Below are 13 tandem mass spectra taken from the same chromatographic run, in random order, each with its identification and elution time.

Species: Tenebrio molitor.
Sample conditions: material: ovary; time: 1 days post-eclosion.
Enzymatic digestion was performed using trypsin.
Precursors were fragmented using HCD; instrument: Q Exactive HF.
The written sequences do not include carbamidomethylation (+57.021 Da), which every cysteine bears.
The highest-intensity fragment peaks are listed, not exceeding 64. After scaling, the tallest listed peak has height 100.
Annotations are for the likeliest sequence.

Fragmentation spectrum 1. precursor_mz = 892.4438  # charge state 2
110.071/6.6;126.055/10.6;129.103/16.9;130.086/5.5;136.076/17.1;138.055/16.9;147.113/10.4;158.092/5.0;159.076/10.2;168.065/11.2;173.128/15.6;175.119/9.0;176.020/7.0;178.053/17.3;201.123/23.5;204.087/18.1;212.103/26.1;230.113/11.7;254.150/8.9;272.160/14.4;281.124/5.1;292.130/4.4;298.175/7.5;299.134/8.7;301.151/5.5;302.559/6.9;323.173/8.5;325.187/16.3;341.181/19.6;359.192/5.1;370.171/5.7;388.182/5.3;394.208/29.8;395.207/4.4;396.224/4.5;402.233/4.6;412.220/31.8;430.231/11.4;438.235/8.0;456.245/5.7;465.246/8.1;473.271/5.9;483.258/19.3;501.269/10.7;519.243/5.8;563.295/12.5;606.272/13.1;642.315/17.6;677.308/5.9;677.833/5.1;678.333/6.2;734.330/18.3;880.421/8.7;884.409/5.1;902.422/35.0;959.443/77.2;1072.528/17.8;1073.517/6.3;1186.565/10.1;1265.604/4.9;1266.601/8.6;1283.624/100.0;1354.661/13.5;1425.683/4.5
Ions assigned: 147.113 -> y1+ +K | 519.243 -> y4+ +DQE | 606.272 -> y5+ +S | 677.308 -> y6+ +A | 734.330 -> y7+ +G | 902.422 -> y9+ +PA | 959.443 -> y10+ +G | 1072.528 -> y11+ +I | 1186.565 -> y12+ +N | 1283.624 -> y13+ +P | 642.315 -> y13++ | 1354.661 -> y14+ +A | 677.833 -> y14++ | 201.123 -> b2+ +SL | 272.160 -> b3+ +A | 359.192 -> b4+ +S | 430.231 -> b5+ +A | 501.269 -> b6+ +A | 129.103 -> y1-H2O+ | 130.086 -> y1-NH3+ | 884.409 -> y9-H2O+ | 1265.604 -> y13-H2O+ | 1266.601 -> y13-NH3+ | 254.150 -> b3-H2O+ | 341.181 -> b4-H2O+ | 412.220 -> b5-H2O+ | 483.258 -> b6-H2O+ | 173.128 -> a2+ | 402.233 -> a5+ | 473.271 -> a6+ | 159.076 -> int AS | 212.103 -> int PN | 230.113 -> int ASA | 301.151 -> int ASAA | 325.187 -> int PNI | 396.224 -> int APNI | 678.333 -> y14++ isotope
Candidate: SLASAAPNIGPAGASDQEK
Confidence: very strong, 99%
Close rivals: -
tR = 60.2 min

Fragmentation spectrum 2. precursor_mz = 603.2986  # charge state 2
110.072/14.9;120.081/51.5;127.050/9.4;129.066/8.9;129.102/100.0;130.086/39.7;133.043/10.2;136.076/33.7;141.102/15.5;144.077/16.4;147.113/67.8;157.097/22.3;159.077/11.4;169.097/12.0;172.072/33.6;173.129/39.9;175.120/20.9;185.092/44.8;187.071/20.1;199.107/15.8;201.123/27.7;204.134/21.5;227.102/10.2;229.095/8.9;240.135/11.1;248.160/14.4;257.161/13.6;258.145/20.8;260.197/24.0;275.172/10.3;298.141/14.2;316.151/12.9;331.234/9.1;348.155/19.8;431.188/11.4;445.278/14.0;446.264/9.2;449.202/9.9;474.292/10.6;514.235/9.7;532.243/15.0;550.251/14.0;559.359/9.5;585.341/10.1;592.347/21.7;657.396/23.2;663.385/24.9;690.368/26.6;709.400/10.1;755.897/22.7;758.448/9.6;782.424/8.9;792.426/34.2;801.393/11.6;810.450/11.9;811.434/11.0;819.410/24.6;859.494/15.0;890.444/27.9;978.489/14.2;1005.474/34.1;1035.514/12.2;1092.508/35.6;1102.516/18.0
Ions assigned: 147.113 -> y1+ +K | 260.197 -> y2+ +L | 474.292 -> y4+ +DV | 690.368 -> y6+ +TD | 819.410 -> y7+ +E | 890.444 -> y8+ +A | 1005.474 -> y9+ +D | 1092.508 -> y10+ +S | 201.123 -> b2+ +LS | 316.151 -> b3+ +D | 129.102 -> y1-H2O+ | 130.086 -> y1-NH3+ | 801.393 -> y7-H2O+ | 298.141 -> b3-H2O+ | 173.129 -> a2+
Candidate: LSDAETDDVLK
Confidence: very strong, 99%
Close rivals: -
tR = 48.4 min

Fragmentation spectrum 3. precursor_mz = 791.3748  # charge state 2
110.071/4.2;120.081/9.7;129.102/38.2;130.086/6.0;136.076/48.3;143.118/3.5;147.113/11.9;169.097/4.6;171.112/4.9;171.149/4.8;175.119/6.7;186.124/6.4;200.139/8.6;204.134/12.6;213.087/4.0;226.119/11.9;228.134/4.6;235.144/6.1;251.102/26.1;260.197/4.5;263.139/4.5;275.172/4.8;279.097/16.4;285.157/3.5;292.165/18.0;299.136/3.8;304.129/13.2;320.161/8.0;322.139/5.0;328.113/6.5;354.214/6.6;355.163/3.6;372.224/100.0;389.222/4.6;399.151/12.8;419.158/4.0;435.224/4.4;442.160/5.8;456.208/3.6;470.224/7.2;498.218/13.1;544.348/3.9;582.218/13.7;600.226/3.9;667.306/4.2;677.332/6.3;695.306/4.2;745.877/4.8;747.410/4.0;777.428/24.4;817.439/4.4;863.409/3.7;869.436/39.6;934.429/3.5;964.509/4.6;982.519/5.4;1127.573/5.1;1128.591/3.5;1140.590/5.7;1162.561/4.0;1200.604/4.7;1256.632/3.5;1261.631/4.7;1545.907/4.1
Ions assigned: 147.113 -> y1+ +K | 204.134 -> y2+ +G | 275.172 -> y3+ +A | 372.224 -> y4+ +P | 869.436 -> y9+ | 435.224 -> y9++ | 982.519 -> y10+ +I | 1140.590 -> y12+ +GT | 279.097 -> b2+ +DY | 442.160 -> b3+ +Y | 600.226 -> b5+ +GT | 129.102 -> y1-H2O+ | 130.086 -> y1-NH3+ | 186.124 -> y2-H2O+ | 354.214 -> y4-H2O+ | 964.509 -> y10-H2O+ | 582.218 -> b5-H2O+ | 695.306 -> b6-H2O+ | 251.102 -> a2+ | 143.118 -> int AV-CO | 169.097 -> int PA | 171.112 -> int AV | 213.087 -> int PD | 226.119 -> int PAG | 304.129 -> int YGT-H2O | 322.139 -> int YGT | 328.113 -> int PDD | 399.151 -> int PDDA | 498.218 -> int PDDAV | 136.076 -> immonium Y
Candidate: DYYGTIPDDAVPAGK
Confidence: very strong, 99%
Close rivals: -
tR = 80.5 min

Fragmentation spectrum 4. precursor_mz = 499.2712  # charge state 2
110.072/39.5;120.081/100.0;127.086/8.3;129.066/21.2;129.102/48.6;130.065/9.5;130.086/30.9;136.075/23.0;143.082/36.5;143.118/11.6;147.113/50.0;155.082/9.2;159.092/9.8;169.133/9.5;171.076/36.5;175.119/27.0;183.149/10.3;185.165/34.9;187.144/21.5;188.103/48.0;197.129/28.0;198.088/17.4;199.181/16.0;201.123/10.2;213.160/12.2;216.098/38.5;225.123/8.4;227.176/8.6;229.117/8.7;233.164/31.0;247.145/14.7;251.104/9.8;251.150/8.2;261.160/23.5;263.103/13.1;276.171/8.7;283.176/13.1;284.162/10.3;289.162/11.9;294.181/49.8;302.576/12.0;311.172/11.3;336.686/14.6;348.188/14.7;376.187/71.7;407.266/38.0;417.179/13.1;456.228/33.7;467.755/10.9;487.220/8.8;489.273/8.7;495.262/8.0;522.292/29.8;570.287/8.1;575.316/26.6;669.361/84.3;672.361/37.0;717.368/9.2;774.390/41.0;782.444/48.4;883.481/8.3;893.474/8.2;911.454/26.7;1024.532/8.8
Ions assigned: 147.113 -> y1+ +K | 294.181 -> y2+ +F | 407.266 -> y3+ +L | 522.292 -> y4+ +D | 669.361 -> y5+ +F | 782.444 -> y6+ +L | 216.098 -> b2+ +NT | 129.102 -> y1-H2O+ | 130.086 -> y1-NH3+ | 276.171 -> y2-H2O+ | 198.088 -> b2-H2O+ | 311.172 -> b3-H2O+ | 188.103 -> a2+ | 376.187 -> int LFD | 489.273 -> int LFDL | 120.081 -> immonium F
Candidate: NTLFDLFK
Confidence: very strong, 99%
Close rivals: -
tR = 110.9 min

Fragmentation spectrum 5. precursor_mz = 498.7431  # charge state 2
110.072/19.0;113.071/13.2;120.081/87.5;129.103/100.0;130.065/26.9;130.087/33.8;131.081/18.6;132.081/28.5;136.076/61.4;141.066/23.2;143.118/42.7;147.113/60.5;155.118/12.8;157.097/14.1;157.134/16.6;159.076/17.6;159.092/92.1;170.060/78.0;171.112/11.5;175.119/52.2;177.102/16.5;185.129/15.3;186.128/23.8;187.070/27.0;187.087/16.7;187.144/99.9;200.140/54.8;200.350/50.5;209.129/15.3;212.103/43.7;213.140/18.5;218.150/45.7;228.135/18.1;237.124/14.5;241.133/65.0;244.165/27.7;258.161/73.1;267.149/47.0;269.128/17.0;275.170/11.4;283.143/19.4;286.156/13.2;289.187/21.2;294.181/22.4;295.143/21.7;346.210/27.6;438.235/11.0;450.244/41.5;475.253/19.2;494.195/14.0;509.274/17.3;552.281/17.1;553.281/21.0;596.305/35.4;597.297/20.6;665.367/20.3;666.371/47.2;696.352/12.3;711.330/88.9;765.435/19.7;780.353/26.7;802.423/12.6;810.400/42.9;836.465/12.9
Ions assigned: 147.113 -> y1+ +K | 218.150 -> y2+ +A | 289.187 -> y3+ +A | 346.210 -> y4+ +G | 509.274 -> y5+ +Y | 596.305 -> y6+ +S | 711.330 -> y7+ +D | 810.400 -> y8+ +V | 286.156 -> b2+ +WV | 129.103 -> y1-H2O+ | 130.087 -> y1-NH3+ | 200.140 -> y2-H2O+ | 258.161 -> a2+ | 136.076 -> immonium Y | 159.092 -> immonium W
Candidate: WVDSYGAAK
Confidence: very strong, 99%
Close rivals: -
tR = 34.3 min

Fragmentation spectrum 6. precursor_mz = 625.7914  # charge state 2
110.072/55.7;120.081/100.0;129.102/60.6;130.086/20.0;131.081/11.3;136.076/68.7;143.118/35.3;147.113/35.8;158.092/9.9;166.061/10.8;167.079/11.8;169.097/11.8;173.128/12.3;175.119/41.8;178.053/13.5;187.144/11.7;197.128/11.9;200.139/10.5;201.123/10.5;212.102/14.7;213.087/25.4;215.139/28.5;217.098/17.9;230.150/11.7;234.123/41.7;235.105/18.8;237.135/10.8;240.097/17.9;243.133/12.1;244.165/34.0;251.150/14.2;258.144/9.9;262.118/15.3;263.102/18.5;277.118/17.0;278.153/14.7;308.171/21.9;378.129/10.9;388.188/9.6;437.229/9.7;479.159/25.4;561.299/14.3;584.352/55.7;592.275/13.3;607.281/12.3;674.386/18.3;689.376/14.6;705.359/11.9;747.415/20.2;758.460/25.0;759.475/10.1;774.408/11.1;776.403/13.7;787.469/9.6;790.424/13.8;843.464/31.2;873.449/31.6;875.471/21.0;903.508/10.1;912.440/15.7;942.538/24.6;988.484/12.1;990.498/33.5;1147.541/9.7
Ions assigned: 147.113 -> y1+ +K | 278.153 -> y2+ +M | 592.275 -> y5+ +QAD | 705.359 -> y6+ +I | 776.403 -> y7+ +A | 873.449 -> y8+ +P | 437.229 -> y8++ | 988.484 -> y9+ +D | 263.102 -> b2+ +FD | 378.129 -> b3+ +D | 129.102 -> y1-H2O+ | 130.086 -> y1-NH3+ | 235.105 -> a2+ | 120.081 -> immonium F
Candidate: FDDPAIQADMK
Confidence: very strong, 99%
Close rivals: -
tR = 63.5 min

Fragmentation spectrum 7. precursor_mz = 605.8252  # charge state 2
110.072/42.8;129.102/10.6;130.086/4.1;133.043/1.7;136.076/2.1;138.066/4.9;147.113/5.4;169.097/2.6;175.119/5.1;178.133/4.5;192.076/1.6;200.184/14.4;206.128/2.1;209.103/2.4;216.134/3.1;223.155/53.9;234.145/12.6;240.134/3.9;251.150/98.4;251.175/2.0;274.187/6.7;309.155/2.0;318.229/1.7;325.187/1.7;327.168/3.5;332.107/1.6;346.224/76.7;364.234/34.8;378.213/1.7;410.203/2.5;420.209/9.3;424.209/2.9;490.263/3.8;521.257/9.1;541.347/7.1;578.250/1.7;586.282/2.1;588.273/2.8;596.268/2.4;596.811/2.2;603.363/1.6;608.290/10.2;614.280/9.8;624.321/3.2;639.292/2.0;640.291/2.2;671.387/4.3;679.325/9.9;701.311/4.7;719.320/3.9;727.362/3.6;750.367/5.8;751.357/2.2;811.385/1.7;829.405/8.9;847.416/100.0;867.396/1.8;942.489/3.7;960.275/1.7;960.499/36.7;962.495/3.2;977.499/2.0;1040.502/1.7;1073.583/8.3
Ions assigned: 147.113 -> y1+ +K | 234.145 -> y2+ +S | 420.209 -> y4+ +GE | 521.257 -> y5+ +T | 608.290 -> y6+ +S | 679.325 -> y7+ +A | 750.367 -> y8+ +A | 847.416 -> y9+ +P | 424.209 -> y9++ | 960.499 -> y10+ +I | 1073.583 -> y11+ +L | 251.150 -> b2+ +HL | 364.234 -> b3+ +I | 603.363 -> b6+ +PAA | 977.499 -> b10+ | 129.102 -> y1-H2O+ | 130.086 -> y1-NH3+ | 216.134 -> y2-H2O+ | 829.405 -> y9-H2O+ | 942.489 -> y10-H2O+ | 346.224 -> b3-H2O+ | 223.155 -> a2+ | 169.097 -> int PA | 240.134 -> int PAA | 327.168 -> int PAAS | 110.072 -> immonium H
Candidate: HLIPAASTGESK
Confidence: very strong, 99%
Close rivals: -
tR = 21.5 min

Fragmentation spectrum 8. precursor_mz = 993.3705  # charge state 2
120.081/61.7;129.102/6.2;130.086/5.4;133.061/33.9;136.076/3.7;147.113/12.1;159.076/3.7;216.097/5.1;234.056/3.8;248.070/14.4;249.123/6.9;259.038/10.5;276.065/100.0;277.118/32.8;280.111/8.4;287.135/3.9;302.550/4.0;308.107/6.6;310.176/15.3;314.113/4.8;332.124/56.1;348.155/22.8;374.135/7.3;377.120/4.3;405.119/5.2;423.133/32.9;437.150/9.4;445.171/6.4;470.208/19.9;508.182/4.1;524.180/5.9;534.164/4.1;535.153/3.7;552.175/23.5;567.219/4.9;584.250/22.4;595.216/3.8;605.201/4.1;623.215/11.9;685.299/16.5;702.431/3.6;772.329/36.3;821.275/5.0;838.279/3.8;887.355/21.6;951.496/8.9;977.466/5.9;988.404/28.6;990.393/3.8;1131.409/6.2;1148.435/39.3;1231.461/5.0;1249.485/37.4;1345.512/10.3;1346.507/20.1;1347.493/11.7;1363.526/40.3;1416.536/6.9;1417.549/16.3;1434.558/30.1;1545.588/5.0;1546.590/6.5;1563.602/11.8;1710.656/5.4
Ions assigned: 147.113 -> y1+ +K | 310.176 -> y2+ +Y | 470.208 -> y3+ +C | 584.250 -> y4+ +N | 685.299 -> y5+ +T | 772.329 -> y6+ +S | 887.355 -> y7+ +D | 988.404 -> y8+ +T | 1148.435 -> y9+ +C | 1249.485 -> y10+ +T | 1363.526 -> y11+ +N | 1434.558 -> y12+ +A | 1563.602 -> y13+ +E | 276.065 -> b2+ +DC | 423.133 -> b3+ +F | 552.175 -> b4+ +E | 623.215 -> b5+ +A | 129.102 -> y1-H2O+ | 130.086 -> y1-NH3+ | 567.219 -> y4-NH3+ | 1131.409 -> y9-NH3+ | 1231.461 -> y10-H2O+ | 1345.512 -> y11-H2O+ | 1346.507 -> y11-NH3+ | 1545.588 -> y13-H2O+ | 1546.590 -> y13-NH3+ | 405.119 -> b3-H2O+ | 534.164 -> b4-H2O+ | 605.201 -> b5-H2O+ | 821.275 -> b7-NH3+ | 248.070 -> a2+ | 524.180 -> a4+ | 595.216 -> a5+ | 216.097 -> int NT | 249.123 -> int FE-CO | 277.118 -> int FE | 280.111 -> int CF-CO | 287.135 -> int ANT | 308.107 -> int CF | 348.155 -> int FEA | 437.150 -> int CFE | 508.182 -> int CFEA | 120.081 -> immonium F | 136.076 -> immonium Y
Candidate: DCFEANTCTDSTNCYK
Confidence: very strong, 99%
Close rivals: -
tR = 51.7 min

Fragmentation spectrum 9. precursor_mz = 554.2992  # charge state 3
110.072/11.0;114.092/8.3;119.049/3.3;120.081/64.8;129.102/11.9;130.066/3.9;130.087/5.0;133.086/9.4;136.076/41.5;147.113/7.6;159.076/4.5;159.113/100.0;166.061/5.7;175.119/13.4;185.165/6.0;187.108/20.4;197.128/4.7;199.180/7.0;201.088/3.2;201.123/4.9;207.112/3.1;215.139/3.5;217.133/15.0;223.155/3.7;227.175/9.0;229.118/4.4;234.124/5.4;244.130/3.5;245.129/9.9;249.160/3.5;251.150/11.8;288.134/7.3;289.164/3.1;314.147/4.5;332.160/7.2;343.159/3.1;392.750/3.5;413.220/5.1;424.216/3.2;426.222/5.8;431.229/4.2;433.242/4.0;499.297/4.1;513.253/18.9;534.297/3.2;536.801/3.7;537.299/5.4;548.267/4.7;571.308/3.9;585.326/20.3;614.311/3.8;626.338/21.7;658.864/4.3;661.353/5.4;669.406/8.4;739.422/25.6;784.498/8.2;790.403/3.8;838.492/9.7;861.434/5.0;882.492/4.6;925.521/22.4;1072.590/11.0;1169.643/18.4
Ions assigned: 175.119 -> y1+ +R | 289.164 -> y2+ +N | 426.222 -> y3+ +H | 513.253 -> y4+ +S | 626.338 -> y5+ +L | 739.422 -> y6+ +I | 838.492 -> y7+ +V | 925.521 -> y8+ +S | 1072.590 -> y9+ +F | 536.801 -> y9++ | 1169.643 -> y10+ +P | 585.326 -> y10++ | 658.864 -> y11++ +F | 187.108 -> b2+ +SV | 244.130 -> b3+ +G | 159.113 -> a2+ | 159.076 -> int GT | 199.180 -> int IL-CO | 201.123 -> int LS | 217.133 -> int FP-CO | 227.175 -> int IL | 245.129 -> int FP | 332.160 -> int PFS | 431.229 -> int PFSV | 110.072 -> immonium H | 120.081 -> immonium F
Candidate: SVGTFPFSVILSHNR
Confidence: very strong, 99%
Close rivals: -
tR = 104.4 min

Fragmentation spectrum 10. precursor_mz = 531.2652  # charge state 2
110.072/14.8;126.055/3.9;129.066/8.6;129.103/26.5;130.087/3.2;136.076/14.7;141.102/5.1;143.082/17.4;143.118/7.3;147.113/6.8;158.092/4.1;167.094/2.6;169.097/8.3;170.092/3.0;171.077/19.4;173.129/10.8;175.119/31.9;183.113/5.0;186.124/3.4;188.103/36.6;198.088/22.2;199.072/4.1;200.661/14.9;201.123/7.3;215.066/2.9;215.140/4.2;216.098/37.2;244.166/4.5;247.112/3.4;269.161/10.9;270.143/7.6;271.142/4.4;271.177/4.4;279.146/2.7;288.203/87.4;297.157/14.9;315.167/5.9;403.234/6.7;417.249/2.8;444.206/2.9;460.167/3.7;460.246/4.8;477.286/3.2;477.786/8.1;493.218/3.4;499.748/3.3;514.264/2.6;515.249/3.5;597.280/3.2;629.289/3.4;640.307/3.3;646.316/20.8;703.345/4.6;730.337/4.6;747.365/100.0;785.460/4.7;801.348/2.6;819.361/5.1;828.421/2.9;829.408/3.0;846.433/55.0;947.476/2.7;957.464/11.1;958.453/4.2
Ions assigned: 175.119 -> y1+ +R | 288.203 -> y2+ +I | 403.234 -> y3+ +D | 646.316 -> y5+ +NE | 747.365 -> y6+ +T | 846.433 -> y7+ +V | 947.476 -> y8+ +T | 216.098 -> b2+ +NT | 315.167 -> b3+ +V | 158.092 -> y1-NH3+ | 271.177 -> y2-NH3+ | 514.264 -> y4-H2O+ | 515.249 -> y4-NH3+ | 629.289 -> y5-NH3+ | 730.337 -> y6-NH3+ | 828.421 -> y7-H2O+ | 829.408 -> y7-NH3+ | 198.088 -> b2-H2O+ | 199.072 -> b2-NH3+ | 297.157 -> b3-H2O+ | 188.103 -> a2+ | 173.129 -> int TV-CO | 183.113 -> int TV-H2O | 201.123 -> int TV | 444.206 -> int VTNE | 460.167 -> int TNED
Candidate: NTVTNEDIR
Confidence: very strong, 99%
Close rivals: -
tR = 16.6 min

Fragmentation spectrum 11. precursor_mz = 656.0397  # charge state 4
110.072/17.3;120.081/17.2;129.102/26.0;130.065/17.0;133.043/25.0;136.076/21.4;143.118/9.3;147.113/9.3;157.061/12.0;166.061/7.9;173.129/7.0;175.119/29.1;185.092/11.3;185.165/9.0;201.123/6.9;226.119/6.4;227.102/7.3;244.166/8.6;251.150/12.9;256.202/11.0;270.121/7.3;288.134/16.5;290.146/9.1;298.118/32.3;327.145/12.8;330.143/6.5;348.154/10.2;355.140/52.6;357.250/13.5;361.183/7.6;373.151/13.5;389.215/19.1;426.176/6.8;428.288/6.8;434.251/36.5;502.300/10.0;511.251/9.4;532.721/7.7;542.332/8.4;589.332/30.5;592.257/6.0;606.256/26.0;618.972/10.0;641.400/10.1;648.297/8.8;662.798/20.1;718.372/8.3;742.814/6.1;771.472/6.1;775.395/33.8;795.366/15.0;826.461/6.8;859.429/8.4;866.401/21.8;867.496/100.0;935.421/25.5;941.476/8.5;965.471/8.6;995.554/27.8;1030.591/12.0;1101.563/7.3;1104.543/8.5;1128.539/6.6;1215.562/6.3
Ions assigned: 175.119 -> y1+ +R | 290.146 -> y2+ +D | 389.215 -> y3+ +V | 502.300 -> y4+ +L | 589.332 -> y5+ +S | 718.372 -> y6+ +E | 775.395 -> y7+ +G | 935.421 -> y8+ +C | 532.721 -> b8++ | 606.256 -> b9++ +F | 662.798 -> b10++ +L | 742.814 -> b11++ +C | 226.119 -> b2-H2O+ | 227.102 -> b2-NH3+ | 110.072 -> immonium H | 120.081 -> immonium F | 133.043 -> immonium C(cam)
Candidate: DKHWHEACFLCTTCGESLVDR
Confidence: very strong, 99%
Close rivals: -
tR = 77.9 min

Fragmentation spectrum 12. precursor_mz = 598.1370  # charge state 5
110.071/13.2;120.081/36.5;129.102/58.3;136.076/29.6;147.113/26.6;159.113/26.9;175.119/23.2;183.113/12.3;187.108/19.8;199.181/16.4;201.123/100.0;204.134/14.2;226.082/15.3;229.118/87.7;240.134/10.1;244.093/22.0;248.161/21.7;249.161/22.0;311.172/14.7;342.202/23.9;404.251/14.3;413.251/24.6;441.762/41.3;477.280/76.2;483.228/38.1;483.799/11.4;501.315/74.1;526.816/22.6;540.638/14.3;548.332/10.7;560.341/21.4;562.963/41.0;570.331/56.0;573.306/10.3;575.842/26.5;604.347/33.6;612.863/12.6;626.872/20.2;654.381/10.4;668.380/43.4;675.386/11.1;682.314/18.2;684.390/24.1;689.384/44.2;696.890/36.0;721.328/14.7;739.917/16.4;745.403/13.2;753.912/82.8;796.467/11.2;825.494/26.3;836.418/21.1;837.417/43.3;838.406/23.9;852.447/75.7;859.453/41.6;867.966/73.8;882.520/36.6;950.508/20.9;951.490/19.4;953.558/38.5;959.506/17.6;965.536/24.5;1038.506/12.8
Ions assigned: 175.119 -> y1+ +R | 501.315 -> y4+ +PTK | 825.494 -> y7+ +PNI | 413.251 -> y7++ | 882.520 -> y8+ +G | 441.762 -> y8++ | 953.558 -> y9+ +A | 477.280 -> y9++ | 526.816 -> y10++ +V | 570.331 -> y11++ +S | 626.872 -> y12++ +I | 684.390 -> y13++ +D | 483.799 -> b9++ | 575.842 -> b11++ +PS | 604.347 -> b12++ +G | 668.380 -> b13++ +Q | 696.890 -> b14++ +G | 753.912 -> b15++ +N | 540.638 -> b16+++ +L | 867.966 -> b17++ +D | 675.386 -> y13-H2O++ | 120.081 -> b2-NH3++ | 745.403 -> b15-NH3++ | 859.453 -> b17-NH3++ | 959.506 -> b19-NH3++ | 159.113 -> int SV-CO | 183.113 -> int IS-H2O | 187.108 -> int SV | 201.123 -> int IS | 229.118 -> int LD | 342.202 -> int LDI
Candidate: RVVISRPTGPSGQGNLDISVAGPNIPTKR
Confidence: very strong, 99%
Close rivals: -
tR = 79.8 min

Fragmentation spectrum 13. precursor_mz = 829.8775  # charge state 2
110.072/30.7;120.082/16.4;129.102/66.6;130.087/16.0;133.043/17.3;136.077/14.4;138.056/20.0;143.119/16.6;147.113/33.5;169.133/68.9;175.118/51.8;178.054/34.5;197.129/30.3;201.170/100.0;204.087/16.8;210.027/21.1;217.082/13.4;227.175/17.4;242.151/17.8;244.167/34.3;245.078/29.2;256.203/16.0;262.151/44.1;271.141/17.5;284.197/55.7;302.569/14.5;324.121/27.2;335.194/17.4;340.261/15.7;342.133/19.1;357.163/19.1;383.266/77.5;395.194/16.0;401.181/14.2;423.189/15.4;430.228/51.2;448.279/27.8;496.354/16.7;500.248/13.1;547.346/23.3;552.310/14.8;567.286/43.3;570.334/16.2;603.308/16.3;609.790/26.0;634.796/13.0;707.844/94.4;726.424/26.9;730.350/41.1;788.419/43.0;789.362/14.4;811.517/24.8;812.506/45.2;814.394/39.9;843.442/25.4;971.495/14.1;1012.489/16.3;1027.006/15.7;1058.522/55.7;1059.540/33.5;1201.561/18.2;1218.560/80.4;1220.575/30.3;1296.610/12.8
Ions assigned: 147.113 -> y1+ +K | 430.228 -> y4+ +GPE | 567.286 -> y5+ +H | 730.350 -> y6+ +Y | 843.442 -> y7+ +I | 971.495 -> y8+ +Q | 1058.522 -> y9+ +S | 1218.560 -> y10+ +C | 609.790 -> y10++ | 707.844 -> y12++ +PV | 245.078 -> b2+ +ED | 342.133 -> b3+ +P | 129.102 -> y1-H2O+ | 130.087 -> y1-NH3+ | 324.121 -> b3-H2O+ | 423.189 -> b4-H2O+ | 217.082 -> a2+ | 357.163 -> int PVC | 110.072 -> immonium H | 133.043 -> immonium C(cam) | 136.077 -> immonium Y
Candidate: EDPVCSQIYHGPEK
Confidence: very strong, 99%
Close rivals: -
tR = 46.1 min